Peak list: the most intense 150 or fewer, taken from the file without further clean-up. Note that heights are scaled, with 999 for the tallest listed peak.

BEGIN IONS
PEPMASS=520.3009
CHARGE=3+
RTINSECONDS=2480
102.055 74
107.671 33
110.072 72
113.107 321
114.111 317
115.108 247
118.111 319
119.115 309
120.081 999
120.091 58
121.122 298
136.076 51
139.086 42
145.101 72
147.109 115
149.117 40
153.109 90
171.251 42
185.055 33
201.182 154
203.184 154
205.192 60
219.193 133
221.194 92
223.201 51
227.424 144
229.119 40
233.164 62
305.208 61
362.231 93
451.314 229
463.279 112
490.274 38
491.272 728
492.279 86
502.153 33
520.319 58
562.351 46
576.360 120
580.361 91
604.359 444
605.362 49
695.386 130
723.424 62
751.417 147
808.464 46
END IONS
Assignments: 451.31 is y1 +K(+304.21); 580.36 is y2 +E; 695.39 is y3 +D; 808.46 is y4 +L; 362.23 is b1 +(+304.21)-G; 491.27 is b2 +E; 604.36 is b3 +I; 751.42 is b4 +F; 562.35 is y2-H2O; 463.28 is a2; 576.36 is a3; 723.42 is a4; 102.06 is imm(E); 305.21 is whole tag; 113.11 is reporter; 114.11 is reporter; 115.11 is reporter; 118.11 is reporter; 119.12 is reporter; 121.12 is reporter; 492.28 is b2 iso1; 605.36 is b3 iso1
Sequences that fit:
#1 (+304.21)-GEIFLDEK(+304.21) | very strong
Modifications: an iTRAQ 8-plex tag on the N-terminus and an iTRAQ 8-plex tag on K8; Elemental formula: C57[13C]14H115N15[15N]2O21; From protein: Peroxiredoxin-like 2A (PRXL2A, A0A452DL79); Location: 130-137; Order not fixed by the main ion series: none

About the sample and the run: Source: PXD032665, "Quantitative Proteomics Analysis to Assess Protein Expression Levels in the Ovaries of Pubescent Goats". Taxon: Capra hircus. Protein digestion was performed with trypsin. The mass spectrometer used for acquisition was Q Exactive HF.